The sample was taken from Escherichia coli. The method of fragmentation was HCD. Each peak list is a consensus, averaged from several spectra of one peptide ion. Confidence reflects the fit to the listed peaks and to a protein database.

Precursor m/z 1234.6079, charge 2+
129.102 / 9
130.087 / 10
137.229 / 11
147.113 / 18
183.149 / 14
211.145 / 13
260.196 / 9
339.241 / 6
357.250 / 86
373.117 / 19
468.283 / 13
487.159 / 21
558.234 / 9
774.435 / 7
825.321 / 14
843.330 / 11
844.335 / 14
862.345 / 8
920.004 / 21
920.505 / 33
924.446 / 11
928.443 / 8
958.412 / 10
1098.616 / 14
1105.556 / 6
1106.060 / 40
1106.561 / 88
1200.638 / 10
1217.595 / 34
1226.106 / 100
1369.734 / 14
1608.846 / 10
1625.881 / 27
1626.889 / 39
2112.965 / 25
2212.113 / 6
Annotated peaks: 147.113 [y(1)], 260.196 [y(2)], 357.250 [y(3)], 774.435 [y(7)], 1200.638 [y(11)], 1625.881 [y(15)], 920.004 [y(17)++], 1106.060 [y(20)++], 843.330 [b(7)], 129.102 [y(1)-H2O], 130.087 [y(1)-NH3], 339.241 [y(3)-H2O], 468.283 [y(4)-NH3], 1608.846 [y(15)-NH3], 825.321 [b(7)-H2O], 1226.106 [prec-NH3++], 183.149 [int. PL-CO], 211.145 [int. PL], 373.117 [int. PC[Carbamidomethyl]D], 487.159 [int. PC[Carbamidomethyl]DN], 920.505 [y(17)++ iso1], 1106.561 [y(20)++ iso1], 1626.889 [y(15) iso1]
Top candidate: EQPC[Carbamidomethyl]DNVPATRPLSESTTQPLK
Estimated confidence: fairly confident
Modifications: carbamidomethylation on C4 | Intensity explained: 78% | Residues the ladder does not order: E1-Q2, P3-D5, N6-V7, P8-R11, P12-E15, S16-Q19